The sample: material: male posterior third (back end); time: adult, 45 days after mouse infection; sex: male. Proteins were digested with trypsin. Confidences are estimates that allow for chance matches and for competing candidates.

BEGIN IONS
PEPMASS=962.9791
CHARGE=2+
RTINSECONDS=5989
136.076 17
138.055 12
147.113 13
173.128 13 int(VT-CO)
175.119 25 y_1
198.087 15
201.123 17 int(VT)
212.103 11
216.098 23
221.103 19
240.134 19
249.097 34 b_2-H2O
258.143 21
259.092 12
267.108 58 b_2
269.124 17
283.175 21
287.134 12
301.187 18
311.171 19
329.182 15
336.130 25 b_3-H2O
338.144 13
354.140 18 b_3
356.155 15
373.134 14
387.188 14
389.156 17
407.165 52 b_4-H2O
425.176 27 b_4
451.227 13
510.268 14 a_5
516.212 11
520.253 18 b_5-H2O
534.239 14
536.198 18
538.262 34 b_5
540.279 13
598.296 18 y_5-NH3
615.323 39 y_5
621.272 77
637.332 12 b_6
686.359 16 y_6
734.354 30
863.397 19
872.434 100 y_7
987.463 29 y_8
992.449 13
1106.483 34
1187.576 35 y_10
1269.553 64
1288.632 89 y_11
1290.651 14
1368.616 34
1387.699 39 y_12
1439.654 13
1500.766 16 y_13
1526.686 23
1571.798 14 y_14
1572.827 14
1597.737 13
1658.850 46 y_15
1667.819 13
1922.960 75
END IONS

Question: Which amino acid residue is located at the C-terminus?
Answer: Arginine (R)

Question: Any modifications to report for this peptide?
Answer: None to report.

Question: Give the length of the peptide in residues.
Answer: It contains 17 residues.

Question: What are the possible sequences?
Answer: {"EHSALVTSIDWAPQTNR": 0.99}
Likely also present: AGSIASAVYNEEISEEEK/2 at m/z 963.45, with 147.113 -> y_1 | 216.098 -> b_3 | 329.182 -> b_4 | 534.239 -> y_4 | 621.272 -> y_5 | 734.354 -> y_6 | 863.397 -> y_7 | 1106.483 -> y_9 | 1269.553 -> y_10 | 1368.616 -> y_11 | 1439.654 -> y_12 | 1526.686 -> y_13